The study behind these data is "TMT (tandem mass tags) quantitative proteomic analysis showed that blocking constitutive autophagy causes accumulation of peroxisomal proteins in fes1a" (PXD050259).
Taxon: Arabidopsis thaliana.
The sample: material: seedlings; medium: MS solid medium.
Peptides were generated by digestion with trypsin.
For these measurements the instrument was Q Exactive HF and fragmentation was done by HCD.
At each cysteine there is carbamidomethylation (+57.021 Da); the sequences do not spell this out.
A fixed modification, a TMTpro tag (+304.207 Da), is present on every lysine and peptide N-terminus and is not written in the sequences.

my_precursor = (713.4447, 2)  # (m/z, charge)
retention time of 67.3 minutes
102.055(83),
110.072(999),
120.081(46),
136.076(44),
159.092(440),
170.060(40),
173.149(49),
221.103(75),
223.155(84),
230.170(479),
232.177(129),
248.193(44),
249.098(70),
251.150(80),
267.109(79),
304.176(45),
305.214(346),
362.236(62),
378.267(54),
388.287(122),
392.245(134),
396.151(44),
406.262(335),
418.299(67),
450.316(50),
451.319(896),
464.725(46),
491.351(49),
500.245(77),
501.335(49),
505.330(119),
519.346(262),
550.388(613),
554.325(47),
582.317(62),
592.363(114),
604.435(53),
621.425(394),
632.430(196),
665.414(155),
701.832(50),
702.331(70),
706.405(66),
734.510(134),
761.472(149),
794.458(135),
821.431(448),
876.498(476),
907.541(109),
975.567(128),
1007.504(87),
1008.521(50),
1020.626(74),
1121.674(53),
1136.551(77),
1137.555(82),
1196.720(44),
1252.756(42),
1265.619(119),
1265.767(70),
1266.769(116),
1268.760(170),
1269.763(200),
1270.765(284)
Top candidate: TLLEDVK
Est. probability: 0.99
Other contenders: none in contention
PTMs: only the fixed ones; Chemical formula: C52[13C]14H114N10[15N]4O19; Share of listed intensity explained: 40%; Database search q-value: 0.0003; Residues the ladder does not order: none
Annotated peaks: 451.319 y1; 550.388 y2; 665.414 y3; 794.458 y4; 907.541 y5; 1020.626 y6; 406.262 b1; 519.346 b2; 632.430 b3; 761.472 b4; 876.498 b5; 975.567 b6; 501.335 b2-H2O; 378.267 a1; 491.351 a2; 604.435 a3; 102.055 imm. E; 305.214 whole tag